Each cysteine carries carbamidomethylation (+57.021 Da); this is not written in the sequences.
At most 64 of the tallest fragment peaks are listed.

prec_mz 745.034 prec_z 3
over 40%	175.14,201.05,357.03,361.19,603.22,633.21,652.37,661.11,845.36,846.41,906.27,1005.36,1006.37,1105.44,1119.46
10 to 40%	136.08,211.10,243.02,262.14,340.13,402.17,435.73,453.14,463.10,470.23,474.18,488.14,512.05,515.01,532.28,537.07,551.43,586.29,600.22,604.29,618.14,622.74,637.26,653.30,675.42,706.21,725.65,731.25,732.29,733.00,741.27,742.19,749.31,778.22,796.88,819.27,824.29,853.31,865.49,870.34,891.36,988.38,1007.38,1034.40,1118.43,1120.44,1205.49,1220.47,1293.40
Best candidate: NNQLSLAEASSICNQEIVSR
Assignment confidence: almost certain
Mods: only the fixed ones | Chemical formula: C90H153N29O35S | Share of listed intensity explained: 41% | Bonds covered: 14 of 19 | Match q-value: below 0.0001 | Protein: DNA recombination-mediator protein A (Tery_2745, Q110Z5) | Order not fixed by the main ion series: N1-Q3, S5-A7, A9-S10
Fragment assignments: 175.14: y1; 201.05: a2; 262.14: y2; 357.03: b3; 361.19: y3; 435.73: b8^2; 453.14: b4-NH3; 470.23: b4; 474.18: y4; 515.01: b10^2; 586.29: y5-NH3; 603.22: y5; 604.29: y5 iso1; 731.25: y6; 732.29: y6 iso1; 741.27: b7; 845.36: y7; 853.31: b8-NH3; 870.34: b8; 988.38: y8-NH3; 1005.36: y8; 1118.43: y9; 1205.49: y10

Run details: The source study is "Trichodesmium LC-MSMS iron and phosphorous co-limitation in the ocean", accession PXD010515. Organism of origin: Trichodesmium erythraeum IMS101. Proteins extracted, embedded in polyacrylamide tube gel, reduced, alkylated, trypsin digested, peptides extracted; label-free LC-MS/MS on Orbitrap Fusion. Experimental condition: strain: IMS101. Digested with trypsin. Instrument | Orbitrap Fusion. The fragment scans are low resolution (about ±0.5 m/z).